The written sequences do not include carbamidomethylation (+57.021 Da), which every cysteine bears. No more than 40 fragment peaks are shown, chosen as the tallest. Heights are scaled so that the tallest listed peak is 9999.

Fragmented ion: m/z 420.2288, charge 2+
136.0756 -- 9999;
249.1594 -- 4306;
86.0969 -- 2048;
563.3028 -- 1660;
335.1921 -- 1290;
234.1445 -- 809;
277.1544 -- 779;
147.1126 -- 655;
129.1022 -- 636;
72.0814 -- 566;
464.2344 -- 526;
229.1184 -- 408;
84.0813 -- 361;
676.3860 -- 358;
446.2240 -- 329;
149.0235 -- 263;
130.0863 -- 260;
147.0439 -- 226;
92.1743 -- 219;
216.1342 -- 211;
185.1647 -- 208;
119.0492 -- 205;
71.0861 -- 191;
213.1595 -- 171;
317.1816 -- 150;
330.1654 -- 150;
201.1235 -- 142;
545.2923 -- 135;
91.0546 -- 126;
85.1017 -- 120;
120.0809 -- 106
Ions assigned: Imm-Y (136.08) | a2+ (249.16) | Imm-L/I (86.10) | y5+ (563.30) | y3+ (335.19) | y2+ (234.14) | b2+ (277.15) | y1+ (147.11) | y1-H2O+ (129.10) | Imm-V (72.08) | y4+ (464.23) | internal-VE (229.12) | Imm-K-NH3 (84.08) | y6+ (676.39) | y4-H2O+ (446.22) | y1-NH3+ (130.09) | y2-H2O+ (216.13) | internal-LV-CO (185.16) | internal-LV (213.16) | y3-H2O+ (317.18) | internal-VET (330.17) | internal-VE-CO (201.12) | y5-H2O+ (545.29)
Best match: YLVETSK
Confidence in the match: 99%
Calculated monoisotopic mass: 838.4436 Da | Share of listed intensity explained: 95% | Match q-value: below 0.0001 | Taxon: Aliivibrio salmonicida | Order taken from the database: none

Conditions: Sampled organism(s): Aliivibrio salmonicida LFI1238. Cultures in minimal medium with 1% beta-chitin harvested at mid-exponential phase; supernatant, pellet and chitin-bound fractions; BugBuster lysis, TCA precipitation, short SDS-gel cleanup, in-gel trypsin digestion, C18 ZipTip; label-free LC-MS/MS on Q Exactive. Experimental condition: strain: LFI1238; medium: minimal medium with 1% beta-chitin as sole carbon source; time: mid-exponential phase. Digest: trypsin. The spectra come from Q Exactive, and fragmentation was by HCD.